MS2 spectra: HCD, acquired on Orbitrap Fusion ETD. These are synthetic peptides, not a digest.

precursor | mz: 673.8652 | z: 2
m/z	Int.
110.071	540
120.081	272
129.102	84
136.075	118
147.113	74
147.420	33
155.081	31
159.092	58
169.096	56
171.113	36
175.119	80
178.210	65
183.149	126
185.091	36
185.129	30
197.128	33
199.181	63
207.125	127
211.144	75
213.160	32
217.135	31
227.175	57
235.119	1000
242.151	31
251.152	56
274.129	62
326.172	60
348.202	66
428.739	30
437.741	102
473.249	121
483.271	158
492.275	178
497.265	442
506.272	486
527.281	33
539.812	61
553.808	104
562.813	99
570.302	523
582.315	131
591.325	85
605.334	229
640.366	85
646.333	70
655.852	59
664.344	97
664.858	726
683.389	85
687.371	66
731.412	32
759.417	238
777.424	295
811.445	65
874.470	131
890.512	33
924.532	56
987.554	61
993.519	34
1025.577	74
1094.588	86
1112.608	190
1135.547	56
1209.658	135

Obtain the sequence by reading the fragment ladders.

Precursor m/z = 673.8652, charge = 2+, neutral mass = 1345.716 Da.

y series, C-terminal end first, starting from the mass of water plus a proton (19.018):
y 473.249: +454.231 = a stretch of undetermined residues
y 570.302: +97.053 = P
y 683.389: +113.087 = L/I
y 811.445: +128.056 = Q
y 924.532: +113.087 = L/I
y 1025.577: +101.045 = T
y 1112.608: +87.031 = S
y 1209.658: +97.050 = P
What is left from the last y ion to MH+: 137.07 = H

The b ions, taken from the N-terminus, build up from a proton (1.007):
b2 235.119: +234.112 = a gap (could be A + Y, or F + S, or H + P, in either order)
b 664.344: +429.225 = a stretch of undetermined residues
b 777.424: +113.080 = L/I
b 874.470: +97.046 = P
Step from the final b ion to the whole peptide (MH+ - H2O): 454.24 = a stretch of undetermined residues

Reading, N- to C-terminus: HPSTLQLP<gap 454.231> (unresolved stretches are given as masses). Leu and Ile weigh the same, so both are written L.

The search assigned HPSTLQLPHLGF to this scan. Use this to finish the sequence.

454.231: HLGF, 454.233 by calculation
Its calculated mass is 1345.714 Da, and the precursor gives 1345.716.

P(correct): 99%
Assignments: 473.249 = y4, 570.302 = y5, 683.389 = y6, 811.445 = y7, 924.532 = y8, 1025.577 = y9, 1112.608 = y10, 1209.658 = y11, 605.334 = y11^2, 235.119 = b2, 664.344 = b6, 777.424 = b7, 874.470 = b8, 437.741 = b8^2, 506.272 = b9^2, 562.813 = b10^2, 591.325 = b11^2, 1094.588 = y10-H2O, 646.333 = b6-H2O, 759.417 = b7-H2O, 428.739 = b8-H2O^2, 993.519 = b9-H2O, 497.265 = b9-H2O^2, 553.808 = b10-H2O^2, 582.315 = b11-H2O^2, 207.125 = a2, 664.858 = prec-H2O^2, 171.113 = int. LG, 183.149 = int. LP-CO, 185.091 = int. PS, 211.144 = int. LP, 242.151 = int. LQ, 251.152 = int. HL, 348.202 = int. LPH, 527.281 = int. PSTLQ, 640.366 = int. PSTLQL, 110.071 = imm(H), 120.081 = imm(F)